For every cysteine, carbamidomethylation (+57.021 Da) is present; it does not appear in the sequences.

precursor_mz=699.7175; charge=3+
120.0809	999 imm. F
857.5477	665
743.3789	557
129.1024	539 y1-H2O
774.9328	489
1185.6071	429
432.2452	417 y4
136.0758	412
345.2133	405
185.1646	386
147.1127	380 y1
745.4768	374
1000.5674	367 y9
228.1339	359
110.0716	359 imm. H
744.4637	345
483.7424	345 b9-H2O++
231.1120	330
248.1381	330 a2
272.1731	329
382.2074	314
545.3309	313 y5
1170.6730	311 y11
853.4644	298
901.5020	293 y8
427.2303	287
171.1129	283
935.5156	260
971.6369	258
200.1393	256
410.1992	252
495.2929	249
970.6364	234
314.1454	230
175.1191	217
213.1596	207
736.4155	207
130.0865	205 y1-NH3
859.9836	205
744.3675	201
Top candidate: QFVQVTSHGIVDQLLGVEK
How sure: probable
Lower-ranked matches: n/a
Molecular formula: C94H153N25O29; Error: +1.9 ppm; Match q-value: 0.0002; Protein: Apolipophorin (GEV33_014302, A0A8J6LD42); Location: 3301-3319

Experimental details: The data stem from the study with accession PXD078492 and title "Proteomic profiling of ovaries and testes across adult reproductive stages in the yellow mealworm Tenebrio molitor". Species sampled: Tenebrio molitor. The sample: material: ovary; time: 1 days post-eclosion. Protease used: trypsin. MS/MS on Q Exactive HF, fragmentation by HCD.